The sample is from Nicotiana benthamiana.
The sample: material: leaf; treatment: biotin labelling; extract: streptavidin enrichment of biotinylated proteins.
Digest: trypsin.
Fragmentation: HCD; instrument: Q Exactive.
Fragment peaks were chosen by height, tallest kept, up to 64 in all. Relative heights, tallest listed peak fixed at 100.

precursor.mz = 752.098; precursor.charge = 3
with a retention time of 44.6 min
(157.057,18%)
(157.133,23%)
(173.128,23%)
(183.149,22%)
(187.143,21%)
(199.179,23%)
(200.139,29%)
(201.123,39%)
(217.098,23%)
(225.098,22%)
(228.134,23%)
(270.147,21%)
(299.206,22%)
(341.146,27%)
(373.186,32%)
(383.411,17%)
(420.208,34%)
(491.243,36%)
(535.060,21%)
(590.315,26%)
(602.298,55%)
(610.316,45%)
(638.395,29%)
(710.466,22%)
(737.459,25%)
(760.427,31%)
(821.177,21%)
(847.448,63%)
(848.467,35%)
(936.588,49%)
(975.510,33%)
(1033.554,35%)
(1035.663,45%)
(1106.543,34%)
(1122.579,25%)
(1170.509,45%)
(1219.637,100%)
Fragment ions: 420.208 is y4+, 491.243 is y5+ +A, 590.315 is y6+ +V, 760.427 is y8+ +GI, 847.448 is y9+ +S, 975.510 is y10+ +Q, 1122.579 is y11+ +F, 1219.637 is y12+ +P, 610.316 is y12++, 200.139 is b2+ +AK, 299.206 is b3+ +V, 936.588 is b9+, 1035.663 is b10+ +V, 173.128 is internal LS-CO, 201.123 is internal LS, 228.134 is internal LN, 373.186 is internal PFQ
Call: AKVPLSILNVPFQSGIVAGESK
Certainty: confident
Modifications: none | Theoretical neutral mass: 2253.2733 Da | Matched intensity: 55% | Bonds covered: 11 of 21 | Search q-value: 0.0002